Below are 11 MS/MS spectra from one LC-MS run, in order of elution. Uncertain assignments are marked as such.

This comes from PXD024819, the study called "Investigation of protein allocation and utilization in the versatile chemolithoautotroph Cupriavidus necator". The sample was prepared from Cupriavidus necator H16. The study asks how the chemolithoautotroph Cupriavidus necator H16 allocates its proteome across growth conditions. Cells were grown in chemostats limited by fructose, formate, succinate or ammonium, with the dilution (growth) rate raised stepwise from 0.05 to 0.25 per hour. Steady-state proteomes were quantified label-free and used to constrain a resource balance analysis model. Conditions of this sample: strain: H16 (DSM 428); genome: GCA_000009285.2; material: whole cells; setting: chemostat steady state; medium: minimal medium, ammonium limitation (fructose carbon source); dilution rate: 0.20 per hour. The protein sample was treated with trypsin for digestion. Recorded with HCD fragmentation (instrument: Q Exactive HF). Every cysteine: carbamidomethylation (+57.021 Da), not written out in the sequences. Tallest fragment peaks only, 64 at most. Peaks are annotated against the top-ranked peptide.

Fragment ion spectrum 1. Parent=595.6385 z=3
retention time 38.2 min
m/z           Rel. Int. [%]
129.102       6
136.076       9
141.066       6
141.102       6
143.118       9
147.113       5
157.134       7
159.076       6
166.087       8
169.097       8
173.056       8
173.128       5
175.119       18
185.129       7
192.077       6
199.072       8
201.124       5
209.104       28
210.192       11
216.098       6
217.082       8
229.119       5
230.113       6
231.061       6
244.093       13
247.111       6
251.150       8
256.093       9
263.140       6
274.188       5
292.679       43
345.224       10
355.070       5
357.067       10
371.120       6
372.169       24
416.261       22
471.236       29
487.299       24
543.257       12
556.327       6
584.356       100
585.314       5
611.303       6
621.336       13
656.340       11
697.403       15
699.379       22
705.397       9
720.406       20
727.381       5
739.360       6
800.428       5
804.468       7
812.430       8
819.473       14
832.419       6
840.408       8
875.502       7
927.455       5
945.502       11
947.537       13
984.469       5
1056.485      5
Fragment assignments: 175.119 (y1 +R), 274.188 (y2 +V), 345.224 (y3 +A), 416.261 (y4 +A), 487.299 (y5 +A), 584.356 (y6 +P), 292.679 (y6²⁺), 699.379 (y7 +D), 800.428 (y8 +T), 209.104 (b2 +AH), 372.169 (b3 +Y), 471.236 (b4 +V), 697.403 (b6 +IL), 812.430 (b7 +D), 927.455 (b8 +D), 141.066 (GT-H2O internal), 141.102 (PA-CO internal), 159.076 (GT internal), 169.097 (PA internal), 173.056 (DG internal), 199.072 (TD-H2O internal), 201.124 (LD-CO internal), 217.082 (TD internal), 229.119 (LD internal), 231.061 (DD internal), 263.140 (YV internal), 136.076 (Y immonium)
Likeliest peptide: AHYVILDDGTDPAAAVR picked at isotope +1 (confident, 99%)
Calculated mass: 1782.8901 Da; Intensity explained: 59%; Neutral mass: 1783.894 Da (M+1 peak); Order not shown by the fragments: A1-H2

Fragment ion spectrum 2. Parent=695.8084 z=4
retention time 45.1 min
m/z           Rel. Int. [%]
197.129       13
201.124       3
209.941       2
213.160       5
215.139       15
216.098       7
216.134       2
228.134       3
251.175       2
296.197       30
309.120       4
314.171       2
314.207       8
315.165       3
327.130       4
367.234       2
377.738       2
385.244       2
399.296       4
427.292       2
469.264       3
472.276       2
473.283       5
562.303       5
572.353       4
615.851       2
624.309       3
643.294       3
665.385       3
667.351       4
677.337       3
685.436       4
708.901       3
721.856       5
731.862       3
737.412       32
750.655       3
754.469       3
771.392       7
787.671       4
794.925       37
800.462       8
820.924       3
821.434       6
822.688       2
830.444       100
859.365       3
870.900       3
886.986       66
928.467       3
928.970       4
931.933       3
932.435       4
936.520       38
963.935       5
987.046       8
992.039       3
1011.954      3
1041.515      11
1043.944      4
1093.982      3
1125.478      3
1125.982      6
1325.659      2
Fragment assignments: 473.283 (y4), 572.353 (y5 +V), 685.436 (y6 +L), 800.462 (y7 +D), 469.264 (y8²⁺ +H), 562.303 (y9²⁺ +W), 1325.659 (y11 +SD), 731.862 (y12²⁺ +H), 870.900 (y14²⁺ +MM(+15.99)), 963.935 (y16²⁺ +GE), 1043.944 (y17²⁺ +C), 1125.478 (y18²⁺ +Y), 750.655 (y18³⁺), 314.171 (b3 +ALE), 931.933 (y16-CH4SO²⁺), 1011.954 (y17-CH4SO²⁺), 932.435 (y16-CH4SO²⁺ iso1), 1125.982 (y18²⁺ iso1)
Likeliest peptide: ALESQYCGEMM(+15.99)HSDWHDLVANIR picked at isotope +2 (possible, 50%); ALESQYCGEM(+15.99)MHSDWHDLVANIR picked at isotope +2 (possible, 40%)
Neutral mass: 2779.204 Da (M+2 peak)

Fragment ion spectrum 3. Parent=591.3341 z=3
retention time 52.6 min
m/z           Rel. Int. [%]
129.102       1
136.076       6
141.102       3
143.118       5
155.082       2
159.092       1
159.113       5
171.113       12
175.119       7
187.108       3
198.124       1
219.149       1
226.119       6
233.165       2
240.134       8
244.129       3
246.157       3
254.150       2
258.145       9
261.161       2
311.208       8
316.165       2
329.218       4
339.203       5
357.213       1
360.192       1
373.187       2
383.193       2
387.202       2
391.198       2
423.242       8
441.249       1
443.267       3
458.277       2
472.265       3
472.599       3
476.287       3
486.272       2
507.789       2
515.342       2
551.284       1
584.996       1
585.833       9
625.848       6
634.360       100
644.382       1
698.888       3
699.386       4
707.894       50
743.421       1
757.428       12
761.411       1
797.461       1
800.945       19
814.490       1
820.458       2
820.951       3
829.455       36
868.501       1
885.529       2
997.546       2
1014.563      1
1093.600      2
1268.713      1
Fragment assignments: 175.119 (y1 +R), 515.342 (y4 +ALR), 644.382 (y5 +E), 814.490 (y7 +GL), 885.529 (y8 +A), 443.267 (y8²⁺), 1014.563 (y9 +E), 507.789 (y9²⁺), 585.833 (y11²⁺ +GV), 634.360 (y12²⁺ +P), 707.894 (y13²⁺ +F), 800.945 (y15²⁺ +SV), 829.455 (y16²⁺ +G), 171.113 (b2 +LG), 258.145 (b3 +S), 357.213 (b4 +V), 757.428 (b8), 797.461 (y7-NH3), 868.501 (y8-NH3), 997.546 (y9-NH3), 625.848 (y12-NH3²⁺), 698.888 (y13-H2O²⁺), 699.386 (y13-NH3²⁺), 820.458 (y16-H2O²⁺), 240.134 (b3-H2O), 339.203 (b4-H2O), 486.272 (b5-H2O), 143.118 (a2), 329.218 (a4), 584.996 (parent-H2O³⁺), 155.082 (PG internal), 159.113 (SV-CO internal), 187.108 (SV internal), 226.119 (GSV-H2O internal), 244.129 (GSV internal), 254.150 (PGV internal), 383.193 (PGVE internal), 391.198 (GSVF internal)
Likeliest peptide: LGSVFPGVEAGLEALRR picked at isotope +1 (confident, 99%)
Calculated mass: 1769.9788 Da; Intensity explained: 84%; Neutral mass: 1770.980 Da (M+1 peak); Order not shown by the fragments: G7-V8, G11-L12, A14-R16

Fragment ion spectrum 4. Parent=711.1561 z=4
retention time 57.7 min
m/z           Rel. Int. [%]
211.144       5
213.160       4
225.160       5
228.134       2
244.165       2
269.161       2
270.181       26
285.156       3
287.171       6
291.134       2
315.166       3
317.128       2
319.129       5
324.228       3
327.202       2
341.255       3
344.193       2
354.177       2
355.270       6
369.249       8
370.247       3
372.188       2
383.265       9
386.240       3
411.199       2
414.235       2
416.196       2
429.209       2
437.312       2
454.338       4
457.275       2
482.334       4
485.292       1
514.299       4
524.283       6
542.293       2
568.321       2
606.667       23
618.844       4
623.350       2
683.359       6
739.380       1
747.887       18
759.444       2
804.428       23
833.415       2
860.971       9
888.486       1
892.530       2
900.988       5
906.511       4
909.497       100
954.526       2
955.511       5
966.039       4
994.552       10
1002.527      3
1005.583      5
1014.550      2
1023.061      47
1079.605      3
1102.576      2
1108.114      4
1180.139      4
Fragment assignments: 485.292 (y4), 568.321 (y10²⁺), 618.844 (y11²⁺ +T), 683.359 (y12²⁺ +E), 747.887 (y13²⁺ +E), 804.428 (y14²⁺ +I), 860.971 (y15²⁺ +L), 909.497 (y16²⁺ +P), 606.667 (y16³⁺), 966.039 (y17²⁺ +L), 994.552 (y18²⁺ +G), 1023.061 (y19²⁺ +G), 1079.605 (y20²⁺ +I), 1108.114 (y21²⁺ +G), 1180.139 (y23²⁺ +GS), 270.181 (b3 +IGV), 383.265 (b4 +L), 482.334 (b5 +V), 739.380 (y13-NH3²⁺), 900.988 (y16-NH3²⁺), 1014.550 (y19-NH3²⁺), 892.530 (b11-H2O), 355.270 (a4), 454.338 (a5), 211.144 (LP internal), 213.160 (VL internal), 228.134 (GIG internal), 285.156 (GIGG internal), 315.166 (GSGI internal), 324.228 (LPL internal), 369.249 (GVLV internal), 437.312 (LPLI internal)
Likeliest peptide: IGVLVGSGIGGLPLIEETHAVLTERGPR picked at isotope +1 (confident, 99%)
Calculated mass: 2839.5920 Da; Intensity explained: 80%; Neutral mass: 2840.595 Da (M+1 peak); Order not shown by the fragments: I1-V3, G6-S7, H19-E24, R25-R28

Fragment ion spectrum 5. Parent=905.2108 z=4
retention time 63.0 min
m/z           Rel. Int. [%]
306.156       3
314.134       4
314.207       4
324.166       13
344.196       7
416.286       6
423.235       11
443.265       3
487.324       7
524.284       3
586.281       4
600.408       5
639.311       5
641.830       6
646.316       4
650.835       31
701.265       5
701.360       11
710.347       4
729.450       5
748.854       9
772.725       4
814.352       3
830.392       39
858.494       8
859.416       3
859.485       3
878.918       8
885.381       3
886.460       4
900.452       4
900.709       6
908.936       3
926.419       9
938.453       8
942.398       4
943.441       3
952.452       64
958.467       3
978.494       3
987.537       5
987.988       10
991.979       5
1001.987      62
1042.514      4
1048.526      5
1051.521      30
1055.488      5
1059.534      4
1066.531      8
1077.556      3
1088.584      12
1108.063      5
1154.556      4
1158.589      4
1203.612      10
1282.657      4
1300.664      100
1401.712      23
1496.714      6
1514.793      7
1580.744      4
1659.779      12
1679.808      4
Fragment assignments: 416.286 (y4), 487.324 (y5 +A), 600.408 (y6 +I), 729.450 (y7 +E), 858.494 (y8 +E), 987.537 (y9 +E), 1088.584 (y10 +T), 1203.612 (y11 +D), 1300.664 (y12 +P), 650.835 (y12²⁺), 1401.712 (y13 +T), 701.360 (y13²⁺), 1514.793 (y14 +L), 324.166 (b3 +VSH), 423.235 (b4 +V), 524.284 (b5 +T), 639.311 (b6 +D), 710.347 (b7 +A), 926.419 (b9 +TD), 1496.714 (b13), 748.854 (b13²⁺), 1659.779 (b14 +Y), 830.392 (b14²⁺), 878.918 (b15²⁺ +P), 586.281 (b15³⁺), 952.452 (b16²⁺ +F), 1001.987 (b17²⁺ +V), 1051.521 (b18²⁺ +V), 1108.063 (b19²⁺ +L), 1158.589 (b20²⁺ +T), 772.725 (b20³⁺), 1282.657 (y12-H2O), 641.830 (y12-H2O²⁺), 306.156 (b3-H2O), 943.441 (b16-H2O²⁺), 1042.514 (b18-H2O²⁺), 900.452 (parent-NH3⁴⁺), 314.134 (TPD internal), 314.207 (VLT internal), 344.196 (PFV internal), 443.265 (PFVV internal), 701.265 (PDTEEE internal), 900.709 (parent-NH3⁴⁺ iso1)
Likeliest peptide: VSHVTDATDWRVEYPFVVLTPDTEEEIAGLVK picked at isotope +2 (confident, 99%)
Calculated mass: 3614.8144 Da; Intensity explained: 86%; Neutral mass: 3616.814 Da (M+2 peak); Order not shown by the fragments: V1-H3, T8-D9, W10-E13, G29-K32

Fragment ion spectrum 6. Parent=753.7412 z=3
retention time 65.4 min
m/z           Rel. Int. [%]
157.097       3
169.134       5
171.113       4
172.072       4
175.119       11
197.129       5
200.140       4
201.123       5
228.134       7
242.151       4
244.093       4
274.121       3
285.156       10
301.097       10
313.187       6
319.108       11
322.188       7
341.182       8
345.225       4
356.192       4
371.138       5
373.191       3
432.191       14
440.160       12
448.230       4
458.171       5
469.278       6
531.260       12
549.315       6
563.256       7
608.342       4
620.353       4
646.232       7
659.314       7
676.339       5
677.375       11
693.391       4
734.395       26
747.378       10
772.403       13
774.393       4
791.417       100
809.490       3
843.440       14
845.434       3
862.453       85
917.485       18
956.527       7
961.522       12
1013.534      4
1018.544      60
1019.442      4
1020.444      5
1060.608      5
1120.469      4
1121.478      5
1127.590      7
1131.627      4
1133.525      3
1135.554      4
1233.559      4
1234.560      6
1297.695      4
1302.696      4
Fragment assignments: 175.119 (y1 +R), 322.188 (y2 +F), 549.315 (y4 +NI), 620.353 (y5 +A), 677.375 (y6 +G), 734.395 (y7 +G), 791.417 (y8 +G), 862.453 (y9 +A), 961.522 (y10 +V), 1018.544 (y11 +G), 1131.627 (y12 +I), 1302.696 (y14 +GN), 319.108 (b3 +ASC), 432.191 (b4 +L), 531.260 (b5 +V), 659.314 (b6 +Q), 772.403 (b7 +L), 843.440 (b8 +A), 956.527 (b9 +L), 1127.590 (b11 +GN), 1297.695 (b13 +IG), 774.393 (y8-NH3), 845.434 (y9-NH3), 301.097 (b3-H2O), 157.097 (GV internal), 171.113 (LG internal), 172.072 (GN internal), 200.140 (VQ-CO internal), 228.134 (VQ internal), 242.151 (QL internal), 274.121 (CL internal), 285.156 (LGN internal), 313.187 (QLA internal), 356.192 (ALGN internal), 373.191 (CLV internal)
Likeliest peptide: ASCLVQLALGNIGVAGGGANIFR picked at isotope +1 (possible, 50%); ASCIVQLALGNIGVAGGGANIFR picked at isotope +1 (possible, 50%)
Neutral mass: 2258.202 Da (M+1 peak)

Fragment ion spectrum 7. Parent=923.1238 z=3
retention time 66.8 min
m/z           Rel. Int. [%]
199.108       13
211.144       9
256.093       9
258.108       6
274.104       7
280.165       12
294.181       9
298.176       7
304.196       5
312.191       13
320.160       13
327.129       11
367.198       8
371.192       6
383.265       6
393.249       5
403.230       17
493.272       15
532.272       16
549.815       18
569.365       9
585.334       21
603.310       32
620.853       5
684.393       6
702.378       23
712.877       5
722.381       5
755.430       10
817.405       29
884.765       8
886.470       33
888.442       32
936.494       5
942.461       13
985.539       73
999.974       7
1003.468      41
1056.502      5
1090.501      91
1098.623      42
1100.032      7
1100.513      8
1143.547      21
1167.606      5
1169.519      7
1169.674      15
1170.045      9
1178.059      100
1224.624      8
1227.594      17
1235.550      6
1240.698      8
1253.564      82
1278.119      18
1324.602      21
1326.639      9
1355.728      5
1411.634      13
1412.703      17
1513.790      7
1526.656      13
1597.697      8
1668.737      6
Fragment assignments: 403.230 (y3 +VER), 532.272 (y4 +E), 603.310 (y5 +A), 702.378 (y6 +V), 817.405 (y7 +D), 888.442 (y8 +A), 1003.468 (y9 +D), 1090.501 (y10 +S), 1253.564 (y11 +Y), 1324.602 (y12 +A), 1411.634 (y13 +S), 1526.656 (y14 +D), 1597.697 (y15 +A), 1668.737 (y16 +A), 569.365 (b5), 684.393 (b6 +D), 755.430 (b7 +A), 886.470 (b8 +M), 985.539 (b9 +V), 493.272 (b9²⁺), 1098.623 (b10 +I), 549.815 (b10²⁺), 585.334 (b11²⁺ +A), 1240.698 (b12 +A), 620.853 (b12²⁺), 1355.728 (b13 +D), 1513.790 (b15 +SA), 1235.550 (y11-H2O), 712.877 (b14-H2O²⁺), 256.093 (ADS-H2O internal), 258.108 (AAD internal), 274.104 (ADS internal), 371.192 (IAAD internal)
Likeliest peptide: KLDLVDAMVIAADSAYSDADVAEVER picked at isotope +1 (confident, 99%)
Calculated mass: 2765.3429 Da; Intensity explained: 64%; Neutral mass: 2766.350 Da (M+1 peak); Order not shown by the fragments: K1-V5, V24-R26

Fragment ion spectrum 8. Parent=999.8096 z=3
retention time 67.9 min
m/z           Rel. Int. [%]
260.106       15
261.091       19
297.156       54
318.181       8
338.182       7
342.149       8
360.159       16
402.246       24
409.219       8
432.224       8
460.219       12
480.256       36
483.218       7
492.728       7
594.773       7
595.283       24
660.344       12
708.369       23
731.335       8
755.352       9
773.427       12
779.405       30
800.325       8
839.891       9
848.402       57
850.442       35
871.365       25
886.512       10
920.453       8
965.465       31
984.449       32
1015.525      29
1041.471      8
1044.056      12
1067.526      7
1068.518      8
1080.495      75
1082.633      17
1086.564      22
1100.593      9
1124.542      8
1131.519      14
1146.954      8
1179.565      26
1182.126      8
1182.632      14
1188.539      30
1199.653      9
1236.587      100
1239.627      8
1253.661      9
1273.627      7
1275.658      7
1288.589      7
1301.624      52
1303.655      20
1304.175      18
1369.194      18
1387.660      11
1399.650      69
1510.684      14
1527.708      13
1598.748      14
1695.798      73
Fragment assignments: 338.182 (y2 +YR), 409.219 (y3 +A), 480.256 (y4 +A), 595.283 (y5 +D), 708.369 (y6 +L), 779.405 (y7 +A), 850.442 (y8 +A), 965.465 (y9 +D), 1080.495 (y10 +D), 1179.565 (y11 +V), 1236.587 (y12 +G), 1399.650 (y13 +Y), 1527.708 (y14 +Q), 1598.748 (y15 +A), 1695.798 (y16 +P), 848.402 (y16²⁺), 800.325 (b6), 871.365 (b7 +A), 984.449 (b8 +L), 492.728 (b8²⁺), 1131.519 (b9 +F), 1188.539 (b10 +G), 594.773 (b10²⁺), 1301.624 (b11 +L), 1510.684 (y14-NH3), 755.352 (y14-H2O²⁺), 839.891 (y16-NH3²⁺), 920.453 (b8-CH4SO), 1067.526 (b9-CH4SO), 1124.542 (b10-CH4SO), 1273.627 (a11), 297.156 (PAQ internal), 318.181 (LFG internal), 460.219 (PAQY internal)
Likeliest peptide: M(+15.99)KDDFFALFGLPAQYGVDDAALDAAYR picked at isotope +1 (confident, 99%)
Calculated mass: 2995.4062 Da; Intensity explained: 71%; Neutral mass: 2996.407 Da (M+1 peak); Order not shown by the fragments: M1-F6, Y26-R27

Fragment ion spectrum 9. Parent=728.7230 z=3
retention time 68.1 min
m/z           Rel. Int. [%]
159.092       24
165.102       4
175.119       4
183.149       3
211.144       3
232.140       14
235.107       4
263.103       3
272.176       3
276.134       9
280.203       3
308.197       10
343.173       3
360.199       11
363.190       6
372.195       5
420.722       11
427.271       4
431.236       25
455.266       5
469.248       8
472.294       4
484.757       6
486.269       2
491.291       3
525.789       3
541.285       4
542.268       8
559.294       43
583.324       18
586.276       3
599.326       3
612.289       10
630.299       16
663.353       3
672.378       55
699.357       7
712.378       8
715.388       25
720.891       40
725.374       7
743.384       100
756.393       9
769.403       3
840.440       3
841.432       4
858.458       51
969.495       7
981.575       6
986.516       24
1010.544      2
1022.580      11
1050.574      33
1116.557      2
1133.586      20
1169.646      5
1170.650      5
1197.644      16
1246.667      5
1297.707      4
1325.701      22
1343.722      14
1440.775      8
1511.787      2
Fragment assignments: 175.119 (y1 +R), 232.140 (y2 +G), 360.199 (y3 +Q), 431.236 (y4 +A), 559.294 (y5 +Q), 672.378 (y6 +L), 858.458 (y7 +W), 986.516 (y8 +Q), 1133.586 (y9 +F), 1246.667 (y10 +L), 1343.722 (y11 +P), 1440.775 (y12 +P), 720.891 (y12²⁺), 343.173 (b3 +RDA), 630.299 (b5 +WT), 743.384 (b6 +L), 372.195 (b6²⁺), 840.440 (b7 +P), 420.722 (b7²⁺), 469.248 (b8²⁺ +P), 1050.574 (b9 +L), 525.789 (b9²⁺), 1197.644 (b10 +F), 599.326 (b10²⁺), 1325.701 (b11 +Q), 663.353 (b11²⁺), 1511.787 (b12 +W), 756.393 (b12²⁺), 542.268 (y5-NH3), 841.432 (y7-NH3), 969.495 (y8-NH3), 1116.557 (y9-NH3), 712.378 (y12-NH3²⁺), 612.289 (b5-H2O), 725.374 (b6-H2O), 363.190 (b6-H2O²⁺), 715.388 (a6), 1022.580 (a9), 1169.646 (a10), 1297.707 (a11), 183.149 (LP-CO internal), 211.144 (LP internal), 276.134 (FQ internal), 308.197 (LPP internal), 455.266 (PPLF internal), 486.269 (PLFQ internal), 583.324 (PPLFQ internal), 769.403 (PPLFQW internal), 159.092 (W immonium), 1170.650 (a10 iso1)
Likeliest peptide: RDAWTLPPLFQWLQAQGR picked at isotope +1 (confident, 99%)
Calculated mass: 2182.1436 Da; Intensity explained: 93%; Neutral mass: 2183.147 Da (M+1 peak); Order not shown by the fragments: R1-A3, W4-T5

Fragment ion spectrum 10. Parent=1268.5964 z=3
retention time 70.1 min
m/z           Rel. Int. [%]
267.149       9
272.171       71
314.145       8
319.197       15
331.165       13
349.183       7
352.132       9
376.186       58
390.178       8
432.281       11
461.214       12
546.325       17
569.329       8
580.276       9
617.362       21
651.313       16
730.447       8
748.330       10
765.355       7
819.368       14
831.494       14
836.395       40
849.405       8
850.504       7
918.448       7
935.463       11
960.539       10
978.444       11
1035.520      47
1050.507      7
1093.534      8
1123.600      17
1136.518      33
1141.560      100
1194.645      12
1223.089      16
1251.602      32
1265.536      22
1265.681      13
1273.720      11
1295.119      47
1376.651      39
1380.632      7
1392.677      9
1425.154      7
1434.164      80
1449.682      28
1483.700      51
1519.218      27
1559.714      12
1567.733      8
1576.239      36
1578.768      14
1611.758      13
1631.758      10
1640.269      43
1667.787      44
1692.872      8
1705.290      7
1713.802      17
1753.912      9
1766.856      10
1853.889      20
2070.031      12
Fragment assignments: 319.197 (y3 +ATK), 432.281 (y4 +L), 546.325 (y5 +N), 617.362 (y6 +A), 730.447 (y7 +L), 831.494 (y8 +T), 960.539 (y9 +E), 1123.600 (y10 +Y), 1194.645 (y11 +A), 1265.681 (y12 +A), 1753.912 (y16), 2070.031 (y18 +CR), 1035.520 (y18²⁺), 1141.560 (y20²⁺ +PD), 1223.089 (y21²⁺ +Y), 1251.602 (y22²⁺ +G), 1295.119 (y23²⁺ +S), 1376.651 (y24²⁺ +Y), 1434.164 (y25²⁺ +D), 1483.700 (y26²⁺ +V), 1519.218 (y27²⁺ +A), 1576.239 (y28²⁺ +N), 1611.758 (y29²⁺ +A), 1640.269 (y30²⁺ +G), 1713.802 (y31²⁺ +F), 376.186 (b3 +DLF), 580.276 (b5 +FG), 651.313 (b6 +A), 765.355 (b7 +N), 836.395 (b8 +A), 935.463 (b9 +V), 1425.154 (y25-H2O²⁺), 1567.733 (y28-NH3²⁺), 1631.758 (y30-NH3²⁺), 1705.290 (y31-NH3²⁺), 748.330 (b7-NH3), 819.368 (b8-NH3), 314.145 (GANA internal), 390.178 (FGAN internal)
Likeliest peptide: DLFFGANAVDYSGYPDCRPEYVAAYETLANLATK picked at isotope +2 (confident, 99%)
Calculated mass: 3800.7668 Da; Intensity explained: 70%; Neutral mass: 3802.767 Da (M+2 peak); Order not shown by the fragments: D1-F3, P15-D16, C17-R18, P19-V22, A32-K34

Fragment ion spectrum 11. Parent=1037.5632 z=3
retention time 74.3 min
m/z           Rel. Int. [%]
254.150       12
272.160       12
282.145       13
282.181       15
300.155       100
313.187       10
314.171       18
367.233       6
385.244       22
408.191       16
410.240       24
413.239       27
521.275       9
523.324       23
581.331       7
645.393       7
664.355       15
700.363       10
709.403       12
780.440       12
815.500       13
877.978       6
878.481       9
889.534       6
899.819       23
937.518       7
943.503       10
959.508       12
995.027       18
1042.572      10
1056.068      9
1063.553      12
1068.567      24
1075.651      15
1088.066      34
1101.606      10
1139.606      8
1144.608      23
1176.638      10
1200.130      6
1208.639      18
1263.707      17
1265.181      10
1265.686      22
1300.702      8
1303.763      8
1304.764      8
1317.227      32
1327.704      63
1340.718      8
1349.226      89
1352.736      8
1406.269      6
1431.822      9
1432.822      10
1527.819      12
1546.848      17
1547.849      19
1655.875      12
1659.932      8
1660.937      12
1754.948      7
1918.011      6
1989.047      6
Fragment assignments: 408.191 (y4), 521.275 (y5 +I), 889.534 (y8 +RVI), 1101.606 (y10 +PD), 1327.704 (y12 +PE), 664.355 (y12²⁺), 1527.819 (y14 +SI), 1655.875 (y15 +Q), 1754.948 (y16 +V), 877.978 (y16²⁺), 1918.011 (y17 +Y), 959.508 (y17²⁺), 1989.047 (y18 +A), 995.027 (y18²⁺), 1088.066 (y19²⁺ +W), 1144.608 (y20²⁺ +L), 1208.639 (y21²⁺ +Q), 1265.181 (y22²⁺ +L), 1300.702 (y23²⁺ +A), 1349.226 (y24²⁺ +P), 937.518 (y25³⁺ +L), 300.155 (b3 +EGL), 413.239 (b4 +L), 581.331 (b6 +PA), 1263.707 (y12-CH4SO), 1056.068 (y19-CH4SO²⁺), 1176.638 (y21-CH4SO²⁺), 1200.130 (y21-NH3²⁺), 1317.227 (y24-CH4SO²⁺), 1340.718 (y24-NH3²⁺), 282.145 (b3-H2O), 272.160 (a3), 385.244 (a4), 282.181 (LPA internal), 313.187 (ALQ internal), 410.240 (PALQ internal), 523.324 (PALQL internal), 709.403 (PALQLW internal), 878.481 (y16²⁺ iso1), 1265.686 (y22²⁺ iso1)
Likeliest peptide: EGLLPALQLWAYVQSIPEPDRVIIGM(+15.99)GK picked at isotope +1 (confident, 99%)
Calculated mass: 3108.6682 Da; Intensity explained: 73%; Neutral mass: 3109.668 Da (M+1 peak); Order not shown by the fragments: E1-L3, S15-I16, P17-E18, P19-D20, R21-I23, G25-K28